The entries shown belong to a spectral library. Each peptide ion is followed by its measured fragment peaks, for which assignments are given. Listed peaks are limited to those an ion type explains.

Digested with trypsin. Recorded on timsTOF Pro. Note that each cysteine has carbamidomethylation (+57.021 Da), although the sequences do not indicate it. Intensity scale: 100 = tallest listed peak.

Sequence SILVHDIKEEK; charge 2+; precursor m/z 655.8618
[314.204,42] b3
[350.213,7] int. LVH
[449.728,21] y7(2+)
[494.268,12] int. HDIK
[499.262,23] y8(2+)
[555.804,41] y9(2+)
[646.366,23] y5
[647.355,29] p-NH3(2+)
[665.358,33] b6
[761.400,11] y6
[778.437,10] b7
[880.454,8] y7-H2O
[898.453,100] y7
[997.518,39] y8
[1110.605,43] y9
[1164.626,9] b10
Chance of being right: 99%

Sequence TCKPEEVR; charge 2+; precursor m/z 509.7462
[262.080,1] b2
[274.184,4] y2
[289.129,3] int. CK
[356.141,2] int. PEE
[403.227,2] y3
[455.207,1] int. PEEV
[514.256,1] y4-H2O
[532.268,5] y4
[611.309,2] y5-H2O
[612.292,6] y5-NH3
[629.318,100] y5
[740.385,3] y6-NH3
[757.412,30] y6
[917.440,3] y7
Chance of being right: 99%